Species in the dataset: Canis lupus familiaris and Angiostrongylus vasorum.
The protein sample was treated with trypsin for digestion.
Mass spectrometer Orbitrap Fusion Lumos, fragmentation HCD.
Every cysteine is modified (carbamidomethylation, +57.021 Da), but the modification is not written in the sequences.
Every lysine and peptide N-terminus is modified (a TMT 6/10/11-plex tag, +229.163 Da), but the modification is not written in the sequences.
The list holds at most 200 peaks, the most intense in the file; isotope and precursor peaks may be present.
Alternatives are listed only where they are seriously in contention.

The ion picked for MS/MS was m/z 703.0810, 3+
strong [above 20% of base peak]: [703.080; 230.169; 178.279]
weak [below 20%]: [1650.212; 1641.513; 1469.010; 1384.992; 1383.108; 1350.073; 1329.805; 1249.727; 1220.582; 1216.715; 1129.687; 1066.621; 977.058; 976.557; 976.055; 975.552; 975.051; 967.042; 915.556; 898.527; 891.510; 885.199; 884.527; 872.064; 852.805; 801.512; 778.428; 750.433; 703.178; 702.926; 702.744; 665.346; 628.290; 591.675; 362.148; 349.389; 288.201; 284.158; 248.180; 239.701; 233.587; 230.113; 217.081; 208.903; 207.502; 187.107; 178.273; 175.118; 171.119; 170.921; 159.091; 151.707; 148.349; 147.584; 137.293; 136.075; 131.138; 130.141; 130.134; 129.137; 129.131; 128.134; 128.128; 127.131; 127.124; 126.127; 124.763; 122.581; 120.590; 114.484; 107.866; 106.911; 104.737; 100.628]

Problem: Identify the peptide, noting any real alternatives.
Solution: SFSNIISTLNPTAKR
ID confidence: 99%
Could also be: none close

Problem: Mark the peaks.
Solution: 175.118 -> y1, 801.512 -> y5, 915.556 -> y6, 1129.687 -> y8, 1216.715 -> y9, 1329.805 -> y10, 665.346 -> b4, 778.428 -> b5, 891.510 -> b6, 898.527 -> y6-NH3, 750.433 -> a5, 703.080 -> precursor^3, 230.169 -> whole tag, 126.127 -> tag reporter, 127.124 -> tag reporter, 127.131 -> tag reporter, 128.128 -> tag reporter, 128.134 -> tag reporter, 129.131 -> tag reporter, 129.137 -> tag reporter, 130.134 -> tag reporter, 130.141 -> tag reporter, 131.138 -> tag reporter

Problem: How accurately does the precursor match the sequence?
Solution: The error is +0.4 ppm relative to the theoretical m/z of 703.0807.

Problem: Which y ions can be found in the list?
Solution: y1, y5, y6, y8, y9 and y10.

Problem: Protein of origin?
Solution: Glutaminyl-peptide cyclotransferase (QPCT, A0A8C0MFH1, Canis lupus), residues 120 to 134 (shared; other genes: 1).